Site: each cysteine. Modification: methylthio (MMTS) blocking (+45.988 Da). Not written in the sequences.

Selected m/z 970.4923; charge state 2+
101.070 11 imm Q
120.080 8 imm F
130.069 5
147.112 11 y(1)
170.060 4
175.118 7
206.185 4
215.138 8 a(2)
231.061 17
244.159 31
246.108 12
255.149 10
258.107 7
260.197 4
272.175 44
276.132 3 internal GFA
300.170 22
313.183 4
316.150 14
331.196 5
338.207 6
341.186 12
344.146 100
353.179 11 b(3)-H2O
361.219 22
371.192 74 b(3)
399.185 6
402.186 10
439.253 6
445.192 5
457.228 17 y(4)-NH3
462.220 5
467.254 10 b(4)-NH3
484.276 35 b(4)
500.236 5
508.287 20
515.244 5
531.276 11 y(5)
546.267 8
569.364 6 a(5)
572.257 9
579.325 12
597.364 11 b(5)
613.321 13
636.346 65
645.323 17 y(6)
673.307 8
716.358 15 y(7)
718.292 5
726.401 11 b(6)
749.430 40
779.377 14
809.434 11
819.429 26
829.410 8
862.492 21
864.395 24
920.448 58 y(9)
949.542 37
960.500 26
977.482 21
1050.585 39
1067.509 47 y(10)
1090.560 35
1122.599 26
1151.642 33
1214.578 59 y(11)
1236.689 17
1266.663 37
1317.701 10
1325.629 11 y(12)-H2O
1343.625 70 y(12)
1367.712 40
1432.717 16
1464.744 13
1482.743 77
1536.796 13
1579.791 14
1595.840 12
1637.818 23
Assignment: LEQLLEFFGFANGETPK [near certain, 99%]
Share of listed intensity explained: 31%
Protein match: C-type lectin domain-containing protein (HPBE_LOCUS14505, A0A3P7ZD72)
Species: Heligmosomoides polygyrus
Observed mass: 1938.970 Da
Stretches of unproven order: L1-Q3, G9-F10, G13-P16

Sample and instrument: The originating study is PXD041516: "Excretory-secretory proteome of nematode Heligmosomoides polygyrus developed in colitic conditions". The sample is from Heligmosomoides polygyrus bakeri. L4 larvae collected 6 days post infection, cultured in vitro by sex; excretory-secretory proteins trypsin digested; LC-MS/MS on LTQ Orbitrap Elite (HCD); Mascot search against NCBInr Nematoda. The digestion used trypsin. The measurements were made on LTQ Orbitrap Elite.